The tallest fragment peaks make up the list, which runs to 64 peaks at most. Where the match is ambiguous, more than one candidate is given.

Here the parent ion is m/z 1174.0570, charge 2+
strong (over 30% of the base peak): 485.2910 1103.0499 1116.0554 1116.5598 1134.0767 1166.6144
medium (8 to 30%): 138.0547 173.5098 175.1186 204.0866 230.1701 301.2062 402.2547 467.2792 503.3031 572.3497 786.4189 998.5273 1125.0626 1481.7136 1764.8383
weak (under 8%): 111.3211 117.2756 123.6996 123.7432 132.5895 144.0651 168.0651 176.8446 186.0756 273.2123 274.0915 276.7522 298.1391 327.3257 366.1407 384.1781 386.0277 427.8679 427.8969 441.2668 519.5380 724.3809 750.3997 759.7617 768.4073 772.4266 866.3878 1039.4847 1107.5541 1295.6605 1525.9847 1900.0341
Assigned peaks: 485.2910 [b3-H3PO4], 1166.6144 [y12], 1481.7136 [y15], 301.2062 [b1], 230.1701 [intact tag], 1125.0626 [parent-H3PO4++], 572.3497 [y6], 1764.8383 [y18], 998.5273 [y10], 402.2547 [b2], 175.1186 [y1], 772.4266 [y8], 866.3878 [b6], 298.1391 [EPA internal], 1295.6605 [y13], 768.4073 [b6-H3PO4], 273.2123 [a1]
Peptide candidates: {"[+229.1629]-ATT[+79.9663]PADGEEPAPEAEALAAAR": "99%"}
Modifications: a TMT 6/10/11-plex tag on the N-terminus and phosphorylation on T3
Molecular formula: C93[13C]4H157N25[15N]O39P
Calculated mass: 2346.0943 Da
Error: +2.2 ppm
Explained intensity: 48%
Bond coverage: 10 of 20
Species: Homo sapiens
Order not fixed by the main ion series: P4-D6, G7-E8, P10-A11, P12-E13, A14-E15, A16-A20

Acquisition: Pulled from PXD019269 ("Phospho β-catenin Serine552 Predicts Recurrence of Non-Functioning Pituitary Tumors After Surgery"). The origin of the sample is Homo sapiens. Phosphoproteomic comparison of non-functioning pituitary neuroendocrine tumours grouped as non-invasive/non-recurrent, invasive and recurrent, aiming to find phosphorylation markers of recurrence after surgery. Tumour lysates were pooled per subgroup, TMT 4-plex labelled, combined, fractionated into 12 fractions and each fraction run in duplicate. Conditions of this sample: material: pituitary tumour tissue; clinical group: non-functioning pituitary tumour; extract: TiO2 phosphopeptide enrichment; tmt channels: non-invasive/non-recurrent (126), invasive (127, 129), recurrent (130); fraction: bRPLC fraction 9. Enzyme used for proteolysis: trypsin. Tandem mass spectra were obtained on LTQ Orbitrap by means of HCD fragmentation.